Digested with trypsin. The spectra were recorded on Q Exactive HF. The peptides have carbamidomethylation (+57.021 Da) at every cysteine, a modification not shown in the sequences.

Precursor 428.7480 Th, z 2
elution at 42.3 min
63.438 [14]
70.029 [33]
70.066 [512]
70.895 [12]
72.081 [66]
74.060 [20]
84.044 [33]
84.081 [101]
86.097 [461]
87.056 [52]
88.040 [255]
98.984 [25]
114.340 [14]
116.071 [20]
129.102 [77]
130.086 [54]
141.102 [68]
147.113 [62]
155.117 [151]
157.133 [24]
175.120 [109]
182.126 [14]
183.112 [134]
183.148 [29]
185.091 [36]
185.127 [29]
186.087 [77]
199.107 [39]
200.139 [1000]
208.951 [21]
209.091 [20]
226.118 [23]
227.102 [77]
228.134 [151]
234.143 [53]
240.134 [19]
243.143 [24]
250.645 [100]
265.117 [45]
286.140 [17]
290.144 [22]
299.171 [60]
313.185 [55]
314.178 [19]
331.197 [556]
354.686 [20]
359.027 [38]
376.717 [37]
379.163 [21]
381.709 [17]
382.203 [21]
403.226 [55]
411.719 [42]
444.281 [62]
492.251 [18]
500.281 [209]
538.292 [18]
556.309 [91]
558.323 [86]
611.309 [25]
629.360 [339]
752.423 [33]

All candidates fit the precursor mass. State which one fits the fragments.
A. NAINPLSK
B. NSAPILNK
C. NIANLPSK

Option: C; peptide: NIANLPSK.

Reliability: 99%
Peak annotations:
imm(P)	70.07
imm(K-NH3)	84.08
imm(L/I)	86.10
a1	87.06
y1-H2O	129.10
y1-NH3	130.09
y1	147.11
int IA-CO	157.13
int PS	185.09
int IA	185.13
int AN	186.09
a2	200.14
b2	228.13
y2	234.14
b3	299.17
y3-H2O	313.19
y3	331.20
y4	444.28
y5	558.32
y6	629.36